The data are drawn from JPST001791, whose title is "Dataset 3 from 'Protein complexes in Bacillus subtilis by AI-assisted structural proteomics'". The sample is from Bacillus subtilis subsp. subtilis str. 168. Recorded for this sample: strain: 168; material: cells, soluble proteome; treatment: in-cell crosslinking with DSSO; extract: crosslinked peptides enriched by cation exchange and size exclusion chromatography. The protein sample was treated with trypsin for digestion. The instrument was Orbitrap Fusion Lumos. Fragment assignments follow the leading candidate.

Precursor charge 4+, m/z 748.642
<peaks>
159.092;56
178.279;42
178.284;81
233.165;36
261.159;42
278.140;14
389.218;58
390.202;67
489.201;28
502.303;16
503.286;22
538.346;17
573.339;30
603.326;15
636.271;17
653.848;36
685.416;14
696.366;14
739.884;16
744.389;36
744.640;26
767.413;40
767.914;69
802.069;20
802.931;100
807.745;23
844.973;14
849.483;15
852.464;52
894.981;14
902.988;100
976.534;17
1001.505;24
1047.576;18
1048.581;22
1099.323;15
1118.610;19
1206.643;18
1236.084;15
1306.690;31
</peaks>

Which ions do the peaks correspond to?
538.346  y4
685.416  y5
976.534  y7
1047.576  y8
1118.610  y9
603.326  y10 2+
1306.690  y11
653.848  y11 2+
767.413  y13 2+
802.931  y14 2+
852.464  y15 2+
902.988  y16 2+
261.159  b2
389.218  b3
502.303  b4
573.339  b5
1001.505  b9
233.165  a2
744.389  p-NH3 4+
159.092  imm W
744.640  p-NH3 4+ isotope
767.914  y13 2+ isotope
1048.581  y8 isotope

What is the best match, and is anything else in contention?
FLQLAAENNWTVANLTSAAQYFHILR
Probability: 99%

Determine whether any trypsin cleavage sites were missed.
Missed cleavages: none.

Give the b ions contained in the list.
b2, b3, b4, b5 and b9.

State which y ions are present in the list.
y4, y5, y7, y8, y9, y10, y11, y13, y14, y15 and y16.

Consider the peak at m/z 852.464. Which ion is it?
For m/z 852.464, the assignment is y15 2+: the last 15 residues (VANLTSAAQYFHILR), charge 2+.